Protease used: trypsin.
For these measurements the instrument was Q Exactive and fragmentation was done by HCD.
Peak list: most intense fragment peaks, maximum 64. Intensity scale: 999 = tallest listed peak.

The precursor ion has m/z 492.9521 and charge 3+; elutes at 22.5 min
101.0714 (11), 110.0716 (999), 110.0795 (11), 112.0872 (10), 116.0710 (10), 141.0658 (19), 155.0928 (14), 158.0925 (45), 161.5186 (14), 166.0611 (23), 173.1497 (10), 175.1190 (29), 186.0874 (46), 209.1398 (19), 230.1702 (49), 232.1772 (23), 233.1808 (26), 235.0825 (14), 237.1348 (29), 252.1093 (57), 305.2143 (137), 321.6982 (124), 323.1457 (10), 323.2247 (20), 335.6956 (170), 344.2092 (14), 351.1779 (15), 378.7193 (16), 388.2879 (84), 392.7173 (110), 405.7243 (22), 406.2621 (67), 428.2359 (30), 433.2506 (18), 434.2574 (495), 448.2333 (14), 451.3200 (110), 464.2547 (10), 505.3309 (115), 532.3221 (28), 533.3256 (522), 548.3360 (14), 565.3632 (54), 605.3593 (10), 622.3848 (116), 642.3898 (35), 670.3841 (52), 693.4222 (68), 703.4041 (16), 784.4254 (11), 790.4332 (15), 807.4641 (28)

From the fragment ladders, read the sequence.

The precursor is at m/z 492.9521, its charge is 3+, and its neutral mass is 1475.834 Da.

y ladder, starting at 19.018 for water plus a proton, read from the C-terminus:
y1 451.3200: +432.3022 = K(+304.21)
y2 565.3632: +114.0432 = N
y3 622.3848: +57.0216 = G
y4 693.4222: +71.0374 = A
y5 807.4641: +114.0419 = N
From the final y ion to the whole peptide (MH+): 669.38 = residues left unassigned

The b-ion series, read from the N-terminus, with a start of 1.007 (one proton):
b1 434.2574: +433.2501 = E with the terminal +304.21
b2 533.3256: +99.0682 = V
b3 670.3841: +137.0585 = H
b4 784.4254: +114.0413 = N

Result: (tmtpro)-EVHNAGNK(tmtpro), 1475.834 Da (calculated).

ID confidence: almost certain
Annotation: 110.0716 -> immonium H, 158.0925 -> NA-CO internal, 186.0874 -> NA internal, 209.1398 -> VH-CO internal, 237.1348 -> VH internal, 252.1093 -> HN internal, 305.2143 -> tag ion, 323.1457 -> HNA internal, 335.6956 -> b3++, 351.1779 -> VHN internal, 392.7173 -> b4++, 406.2621 -> a1+, 428.2359 -> b5++, 434.2574 -> b1+, 448.2333 -> b6-NH3++, 451.3200 -> y1+, 464.2547 -> y6-NH3++, 505.3309 -> a2+, 533.3256 -> b2+, 548.3360 -> y2-NH3+, 565.3632 -> y2+, 605.3593 -> y3-NH3+, 622.3848 -> y3+, 642.3898 -> a3+, 670.3841 -> b3+, 693.4222 -> y4+, 784.4254 -> b4+, 790.4332 -> y5-NH3+, 807.4641 -> y5+